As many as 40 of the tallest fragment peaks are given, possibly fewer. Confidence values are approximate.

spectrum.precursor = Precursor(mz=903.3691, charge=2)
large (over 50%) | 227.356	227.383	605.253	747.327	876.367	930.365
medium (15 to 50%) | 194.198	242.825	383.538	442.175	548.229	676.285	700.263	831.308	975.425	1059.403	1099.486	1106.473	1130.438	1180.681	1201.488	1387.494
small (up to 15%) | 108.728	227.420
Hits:
1. [Gln->pyro-Glu]-QQMAEEMVEAAGEDER, probability 99%
Elemental formula: C71H112N20O31S2 | Calculated monoisotopic mass: 1804.7244 Da | Share of listed intensity explained: 67% | Cleavages seen: 8 of 15 | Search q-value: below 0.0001 | Protein match: Splicing factor 3B subunit 3 (SF3B3, Q15393) | Position in protein: 817-832 | Taxon: Homo sapiens | Observed mass: 1804.724 Da | Order taken from the database: Q1-A4, E13-R16
Peak labels: 605.253 y5; 876.367 y8; 747.327 y7; 930.365 b8; 700.263 b6; 676.285 y6; 1130.438 b10; 975.425 y9; 1201.488 b11; 831.308 b7; 1059.403 b9; 442.175 b4; 1106.473 y10; 548.229 y4

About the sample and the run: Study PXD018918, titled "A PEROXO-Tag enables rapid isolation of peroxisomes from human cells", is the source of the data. The sample comes from Homo sapiens. The study introduces a peroxisome-targeted 3XHA epitope tag (PEROXO-Tag) and an anti-HA immunoprecipitation workflow for rapid isolation of peroxisomes from HEK293T cells, characterised by proteomics. Conditions of this sample: strain: HEK293T; material: whole-cell lysate; extract: none (whole-cell digest); pool: Control-PEROXO and HA-PEROXO cells combined, high pH fractionated. Peptides were generated by digestion with trypsin. The spectra were recorded on Q Exactive HF-X.